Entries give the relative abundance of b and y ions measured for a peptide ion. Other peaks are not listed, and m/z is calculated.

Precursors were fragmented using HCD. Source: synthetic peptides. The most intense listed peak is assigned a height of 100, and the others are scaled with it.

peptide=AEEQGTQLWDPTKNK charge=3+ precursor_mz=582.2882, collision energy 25
(147.113 1) (y1)
(201.087 45) (b2)
(261.156 3) (y2)
(294.179 5) (y5^2)
(330.130 7) (b3)
(351.693 3) (y6^2)
(444.732 5) (y7^2)
(458.188 2) (b4)
(501.274 6) (y8^2)
(565.304 5) (y9^2)
(587.351 20) (y5)
(615.828 6) (y10^2)
(644.338 53) (y11^2)
(702.378 9) (y6)
(708.367 28) (y12^2)
(744.316 2) (b7)
(772.889 100) (y13^2)
(837.410 9) (y14^2)
(857.400 2) (b8)
(888.457 7) (y7)
(1001.541 2) (y8)
(1287.669 1) (y11)

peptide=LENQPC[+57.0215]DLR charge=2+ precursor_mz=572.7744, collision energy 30
(175.119 5) (y1)
(243.134 22) (b2)
(288.203 12) (y2)
(330.660 6) (y5^2)
(357.177 8) (b3)
(403.230 4) (y3)
(451.711 1) (y7^2)
(485.235 6) (b4)
(563.261 6) (y4)
(660.313 100) (y5)
(788.372 9) (y6)
(902.415 31) (y7)
(1031.458 5) (y8)

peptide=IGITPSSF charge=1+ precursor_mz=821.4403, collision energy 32
(166.086 5) (y1)
(171.113 7) (b2)
(253.118 19) (y2)
(284.197 8) (b3)
(340.150 12) (y3)
(385.245 14) (b4)
(437.203 100) (y4)
(538.251 25) (y5)

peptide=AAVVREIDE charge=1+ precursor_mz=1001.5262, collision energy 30
(242.150 15) (b3)
(341.218 6) (b4)
(497.319 11) (b5)
(626.362 6) (b6)
(661.315 2) (y5)
(739.446 7) (b7)
(760.384 2) (y6)
(854.473 100) (b8)

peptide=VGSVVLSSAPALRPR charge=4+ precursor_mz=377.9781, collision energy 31
(157.097 16) (b2)
(175.119 18) (y1)
(237.154 5) (y6^3)
(244.129 32) (b3)
(272.172 18) (y2)
(343.198 21) (b4)
(355.227 82) (y6^2)
(390.746 24) (y7^2)
(434.262 18) (y8^2)
(477.778 100) (y9^2)
(534.320 74) (y10^2)
(541.357 5) (y4)
(583.854 55) (y11^2)
(612.394 8) (y5)
(633.388 5) (y12^2)
(709.447 50) (y6)
(780.484 11) (y7)
(954.548 3) (y9)

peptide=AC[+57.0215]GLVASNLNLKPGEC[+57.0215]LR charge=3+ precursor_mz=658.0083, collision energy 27
(175.119 2) (y1)
(232.075 28) (b2)
(289.096 29) (b3)
(366.179 2) (y6^2)
(402.181 16) (b4)
(448.234 2) (y3)
(501.249 8) (b5)
(543.790 2) (y9^2)
(572.286 3) (b6)
(600.332 2) (y10^2)
(657.353 23) (y11^2)
(700.869 24) (y12^2)
(731.350 34) (y6)
(736.388 89) (y13^2)
(785.922 90) (y14^2)
(842.464 16) (y15^2)
(859.445 6) (y7)
(870.975 100) (y16^2)
(950.990 1) (y17^2)
(972.530 3) (y8)
(1086.572 4) (y9)
(1113.572 1) (b11)

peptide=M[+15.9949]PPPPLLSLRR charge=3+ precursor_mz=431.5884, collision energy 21
(175.119 1) (y1)
(245.095 5) (b2)
(427.782 3) (y7^2)
(476.309 21) (y8^2)
(524.835 100) (y9^2)
(573.361 25) (y10^2)

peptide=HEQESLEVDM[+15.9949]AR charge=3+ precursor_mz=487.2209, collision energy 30
(175.119 31) (y1)
(246.156 14) (y2)
(254.613 7) (y4^2)
(262.609 3) (b4^2)
(267.109 21) (b2)
(304.147 16) (y5^2)
(306.125 12) (b5^2)
(393.191 23) (y3)
(395.167 13) (b3)
(427.188 3) (b7^2)
(508.218 88) (y4)
(524.210 48) (b4)
(607.287 100) (y5)
(611.242 81) (b5)
(724.326 34) (b6)
(736.329 63) (y6)
(849.413 5) (y7)
(853.369 42) (b7)

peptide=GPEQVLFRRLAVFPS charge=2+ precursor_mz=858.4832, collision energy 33
(203.103 100) (y2)
(350.171 40) (y3)
(683.901 20) (b12^2)
(716.925 60) (y12^2)
(757.436 40) (b13^2)
(805.962 20) (b14^2)

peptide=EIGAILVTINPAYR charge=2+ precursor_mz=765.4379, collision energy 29
(175.119 5) (y1)
(243.134 14) (b2)
(300.155 20) (b3)
(338.182 3) (y2)
(371.193 69) (b4)
(467.261 4) (y8^2)
(484.277 44) (b5)
(506.272 23) (y4)
(580.345 2) (y10^2)
(597.361 16) (b6)
(620.315 33) (y5)
(696.429 6) (b7)
(733.399 28) (y6)
(797.477 2) (b8)
(834.447 100) (y7)
(933.515 88) (y8)
(1046.599 98) (y9)
(1159.683 30) (y10)
(1230.720 4) (y11)
(1287.742 18) (y12)

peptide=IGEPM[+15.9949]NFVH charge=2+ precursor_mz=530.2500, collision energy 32
(156.077 70) (y1)
(171.113 58) (b2)
(255.145 12) (y2)
(300.155 18) (b3)
(380.676 100) (y6^2)
(402.214 7) (y3)
(516.257 17) (y4)
(663.292 11) (y5)
(760.345 80) (y6)
(889.387 3) (y7)
(946.409 34) (y8)

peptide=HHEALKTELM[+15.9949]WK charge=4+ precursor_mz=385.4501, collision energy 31
(138.066 30) (b2^2)
(147.113 38) (y1)
(202.587 23) (b3^2)
(238.106 24) (b4^2)
(273.149 5) (b7^3)
(275.125 100) (b2)
(297.159 4) (y4^2)
(316.163 15) (b8^3)
(333.192 42) (y2)
(358.696 3) (b6^2)
(379.211 2) (y9^3)
(404.168 24) (b3)
(409.219 11) (b7^2)
(473.741 17) (b8^2)
(475.205 38) (b4)
(476.252 8) (y7^2)
(480.228 37) (y3)
(568.313 3) (y9^2)
(588.289 44) (b5)
(593.312 14) (y4)
(716.384 6) (b6)
(722.354 7) (y5)
(823.402 11) (y6)
(951.497 4) (y7)

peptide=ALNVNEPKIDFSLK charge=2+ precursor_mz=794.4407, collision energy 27
(147.113 25) (y1)
(185.128 25) (b2)
(260.197 17) (y2)
(299.171 83) (b3)
(347.229 17) (y3)
(398.240 25) (b4)
(494.297 42) (y4)
(595.824 17) (y10^2)
(609.324 17) (y5)
(641.325 25) (b6)
(645.359 33) (y11^2)
(702.380 92) (y12^2)
(722.408 8) (y6)
(758.922 17) (y13^2)
(947.556 100) (y8)
(1076.599 25) (y9)
(1094.584 25) (b10)
(1190.642 75) (y10)
(1289.710 17) (y11)
(1403.753 17) (y12)

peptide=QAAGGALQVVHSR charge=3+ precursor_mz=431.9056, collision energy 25
(175.119 4) (y1)
(200.103 10) (b2)
(249.643 9) (y4^2)
(262.151 10) (y2)
(271.140 2) (b3)
(299.177 9) (y5^2)
(363.206 12) (y6^2)
(399.210 38) (y3)
(419.748 32) (y7^2)
(455.267 15) (y8^2)
(456.220 5) (b6)
(483.778 47) (y9^2)
(498.278 48) (y4)
(512.288 100) (y10^2)
(547.807 49) (y11^2)
(569.304 1) (b7)
(583.325 9) (y12^2)
(597.347 51) (y5)
(697.363 3) (b8)
(725.405 31) (y6)
(838.489 6) (y7)